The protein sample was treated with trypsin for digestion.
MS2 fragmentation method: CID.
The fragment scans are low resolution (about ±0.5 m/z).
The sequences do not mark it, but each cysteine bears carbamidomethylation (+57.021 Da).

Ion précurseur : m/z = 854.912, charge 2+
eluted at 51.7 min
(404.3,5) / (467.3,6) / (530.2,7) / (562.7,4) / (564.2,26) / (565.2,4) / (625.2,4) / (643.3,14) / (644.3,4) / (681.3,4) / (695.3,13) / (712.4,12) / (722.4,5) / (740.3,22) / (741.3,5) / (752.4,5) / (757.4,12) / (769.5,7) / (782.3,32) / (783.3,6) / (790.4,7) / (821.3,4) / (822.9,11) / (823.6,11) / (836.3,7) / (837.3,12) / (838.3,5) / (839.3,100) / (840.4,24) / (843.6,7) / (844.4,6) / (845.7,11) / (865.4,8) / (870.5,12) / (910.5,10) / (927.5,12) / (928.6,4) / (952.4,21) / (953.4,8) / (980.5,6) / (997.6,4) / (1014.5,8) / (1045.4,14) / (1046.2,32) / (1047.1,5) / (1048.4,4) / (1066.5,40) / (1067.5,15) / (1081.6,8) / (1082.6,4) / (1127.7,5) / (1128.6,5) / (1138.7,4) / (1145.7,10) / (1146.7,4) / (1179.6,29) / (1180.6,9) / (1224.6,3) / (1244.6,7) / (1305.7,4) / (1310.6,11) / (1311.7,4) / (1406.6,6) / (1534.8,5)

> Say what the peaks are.
y4 404.3, y5 564.2, y6 695.3, y7 782.3, y8 839.3, y9 952.4, y10 1066.5, y11 1179.6, y12 1310.6, y13²⁺ 712.4, b5 530.2, b6 643.3, b7 757.4, b8 870.5, b9 927.5, b10 1014.5, b11 1145.7, b12 1305.7, b15 1534.8, y8-H2O 821.3, y10-H2O 1048.4, b7-NH3 740.3, b9-NH3 910.5, b10-NH3 997.6, b11-H2O 1127.7, y5+i 565.2, b6+i 644.3, b7-NH3+i 741.3, y7+i 783.3, y8+i 840.4, b9+i 928.6, y9+i 953.4, y10+i 1067.5, b11+i 1146.7, y11+i 1180.6, y12+i 1311.7

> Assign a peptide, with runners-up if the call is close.
GEVLMLNIGSMCTGAR, probability 0.99